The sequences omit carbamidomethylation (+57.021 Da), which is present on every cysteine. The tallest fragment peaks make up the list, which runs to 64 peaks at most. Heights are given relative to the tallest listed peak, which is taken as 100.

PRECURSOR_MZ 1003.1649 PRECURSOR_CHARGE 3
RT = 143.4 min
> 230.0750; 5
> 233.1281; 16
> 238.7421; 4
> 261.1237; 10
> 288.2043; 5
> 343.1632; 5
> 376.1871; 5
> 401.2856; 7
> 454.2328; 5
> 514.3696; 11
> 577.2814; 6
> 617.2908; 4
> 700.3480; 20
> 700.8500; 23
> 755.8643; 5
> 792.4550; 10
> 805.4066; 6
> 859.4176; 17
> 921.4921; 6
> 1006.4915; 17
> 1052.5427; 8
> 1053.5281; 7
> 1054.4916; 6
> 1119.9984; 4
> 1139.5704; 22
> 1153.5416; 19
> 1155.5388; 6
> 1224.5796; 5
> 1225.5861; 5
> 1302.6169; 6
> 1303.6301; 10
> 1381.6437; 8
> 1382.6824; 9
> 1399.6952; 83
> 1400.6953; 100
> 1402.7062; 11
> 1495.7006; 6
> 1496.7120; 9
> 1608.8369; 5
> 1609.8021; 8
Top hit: VPEGAYLEFFIDNIPYSMEYDILIR
Est. probability: 99%
Modified residues: none
Chemical formula: C142H207N29O41S
Error: +0.1 ppm
Cleavages seen: 16 of 24
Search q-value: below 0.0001
Neutral mass: 3006.473 Da
Fragment matches:
  230.0750 internal DN
  233.1281 internal PY-28
  261.1237 internal PY
  288.2043 y2
  376.1871 internal FID
  401.2856 y3
  454.2328 b5
  514.3696 y4
  617.2908 b6
  700.3480 y11(2+)
  700.8500 y11(2+) isotope
  792.4550 y6
  805.4066 y13-17(2+)
  859.4176 b8
  921.4921 y7
  1006.4915 b9
  1052.5427 y8
  1139.5704 y9
  1153.5416 b10
  1302.6169 y10
  1381.6437 b12
  1382.6824 y11-17
  1399.6952 y11
  1400.6953 y11 isotope
  1495.7006 b13
  1496.7120 b13 isotope
  1608.8369 y13-18
  1609.8021 y13-17

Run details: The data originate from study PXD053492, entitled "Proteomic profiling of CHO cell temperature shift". The sample was sourced from Cricetulus griseus. Sample conditions: strain: CHO-K1 (monoclonal antibody producing); material: cells; medium: SFM-II; treatment: temperature shift to 31 °C. Digestion was done with trypsin. Measured on Orbitrap Eclipse (HCD).